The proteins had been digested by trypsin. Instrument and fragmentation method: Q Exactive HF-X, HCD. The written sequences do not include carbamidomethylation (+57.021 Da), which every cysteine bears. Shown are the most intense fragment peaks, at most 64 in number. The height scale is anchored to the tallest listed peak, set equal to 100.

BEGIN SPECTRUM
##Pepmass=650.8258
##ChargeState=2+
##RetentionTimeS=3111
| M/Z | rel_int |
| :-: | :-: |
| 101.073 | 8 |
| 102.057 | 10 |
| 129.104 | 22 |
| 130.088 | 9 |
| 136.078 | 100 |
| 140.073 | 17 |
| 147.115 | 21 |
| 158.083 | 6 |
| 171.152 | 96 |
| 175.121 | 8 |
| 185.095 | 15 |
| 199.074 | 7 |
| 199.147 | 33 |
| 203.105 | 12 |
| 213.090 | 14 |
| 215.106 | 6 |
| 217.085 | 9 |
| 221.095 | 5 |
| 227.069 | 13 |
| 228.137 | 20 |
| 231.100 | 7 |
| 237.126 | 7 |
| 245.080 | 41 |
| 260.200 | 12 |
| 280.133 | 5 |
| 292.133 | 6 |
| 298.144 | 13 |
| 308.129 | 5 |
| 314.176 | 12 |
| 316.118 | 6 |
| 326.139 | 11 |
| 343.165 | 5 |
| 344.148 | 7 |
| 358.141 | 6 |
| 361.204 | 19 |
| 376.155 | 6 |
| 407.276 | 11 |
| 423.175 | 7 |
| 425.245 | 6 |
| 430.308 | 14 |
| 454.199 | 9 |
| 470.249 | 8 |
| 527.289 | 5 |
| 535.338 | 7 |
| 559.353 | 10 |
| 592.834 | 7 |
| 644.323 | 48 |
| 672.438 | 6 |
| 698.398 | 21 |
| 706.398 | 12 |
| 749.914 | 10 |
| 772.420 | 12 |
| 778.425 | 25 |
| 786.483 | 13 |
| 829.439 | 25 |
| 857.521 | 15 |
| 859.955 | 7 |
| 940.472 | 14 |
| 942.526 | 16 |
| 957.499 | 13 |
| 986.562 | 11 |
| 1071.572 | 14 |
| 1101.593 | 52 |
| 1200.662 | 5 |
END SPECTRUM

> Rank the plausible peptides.
EDVQMYQFLK (confidence 99%)

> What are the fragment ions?
imm(Q) 101.073
a1 102.057
y1-H2O 129.104
y1-NH3 130.088
imm(Y) 136.078
y1 147.115
a2 217.085
b2-H2O 227.069
b2 245.080
y2 260.200
b3-H2O 326.139
DVQ internal 343.165
b3 344.148
QMY internal 423.175
b4-H2O 454.199
y5 698.398
y6 829.439
y7-NH3 940.472
y7 957.499
Probably mixed in: VVDEANLEGLIK, 2+, precursor 650.37. Ions: b2 199.147, b3 314.176, y4 430.308, y5 559.353, y6 672.438, y7 786.483, y8 857.521, y9 986.562, y10 1101.593, y11 1200.662